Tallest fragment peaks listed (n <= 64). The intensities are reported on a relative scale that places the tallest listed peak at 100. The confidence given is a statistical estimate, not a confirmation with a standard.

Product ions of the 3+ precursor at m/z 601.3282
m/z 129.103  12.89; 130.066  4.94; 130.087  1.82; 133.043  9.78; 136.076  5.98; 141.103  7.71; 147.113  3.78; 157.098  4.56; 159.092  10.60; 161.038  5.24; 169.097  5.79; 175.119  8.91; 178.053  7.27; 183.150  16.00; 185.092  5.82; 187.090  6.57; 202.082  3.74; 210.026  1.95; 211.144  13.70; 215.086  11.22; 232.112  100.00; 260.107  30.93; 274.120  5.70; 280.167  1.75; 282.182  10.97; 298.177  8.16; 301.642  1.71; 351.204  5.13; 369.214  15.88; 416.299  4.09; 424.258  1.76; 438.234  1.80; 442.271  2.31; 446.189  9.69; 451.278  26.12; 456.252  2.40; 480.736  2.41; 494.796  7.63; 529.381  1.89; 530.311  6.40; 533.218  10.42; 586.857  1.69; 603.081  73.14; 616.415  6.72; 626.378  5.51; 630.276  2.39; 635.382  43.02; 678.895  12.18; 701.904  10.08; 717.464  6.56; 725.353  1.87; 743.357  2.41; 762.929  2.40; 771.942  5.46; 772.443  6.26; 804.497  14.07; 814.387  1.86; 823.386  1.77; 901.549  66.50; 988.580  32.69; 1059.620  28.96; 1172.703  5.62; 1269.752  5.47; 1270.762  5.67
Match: C(+57.02)VWSPLASPSTSILKR - secure
Calculated mass: 1800.9556 Da
From protein: Telomere-associated protein RIF1 (RIF1, Q5UIP0)
Measured neutral mass: 1800.963 Da
Marked peaks: 232.112 -> a2 | 901.549 -> y8 | 635.382 -> y12^2+ | 988.580 -> y9 | 260.107 -> b2 | 1059.620 -> y10 | 451.278 -> y8^2+ | 183.150 -> internal PL-CO | 369.214 -> internal SPLA | 804.497 -> y7 | 211.144 -> internal PL | 678.895 -> y13^2+ | 282.182 -> internal PLA | 159.092 -> immonium W | 533.218 -> b4 | 133.043 -> a1 | 446.189 -> b3 | 175.119 -> y1 | 298.177 -> internal SPL | 494.796 -> y9^2+ | 616.415 -> y5 | 717.464 -> y6 | 530.311 -> y10^2+ | 772.443 -> y14^2+ M+1 | 185.092 -> internal SP | 274.120 -> internal WS | 1270.762 -> y12 M+1 | 1172.703 -> y11 | 626.378 -> y12-H2O^2+ | 1269.752 -> y12 | 771.942 -> y14^2+ | 157.098 -> internal SP-CO | 416.299 -> y3 | 743.357 -> b6 | 762.929 -> y14-H2O^2+ | 630.276 -> b5 | 442.271 -> y8-H2O^2+ | 529.381 -> y4 | 725.353 -> b6-H2O | 814.387 -> b7 | 280.167 -> internal SPL-H2O | 586.857 -> y11^2+

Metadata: The sample originates from Homo sapiens. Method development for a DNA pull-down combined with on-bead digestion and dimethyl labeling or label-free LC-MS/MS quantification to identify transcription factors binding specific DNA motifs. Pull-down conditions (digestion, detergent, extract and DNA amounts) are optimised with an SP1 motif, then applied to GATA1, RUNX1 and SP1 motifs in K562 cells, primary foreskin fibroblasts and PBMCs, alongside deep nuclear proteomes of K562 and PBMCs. Sample conditions: treatment: SP1 motif DNA; method: label-free; reduction/alkylation: DTT and iodoacetamide. The peptides result from digestion with trypsin. Note that fragmentation was by HCD.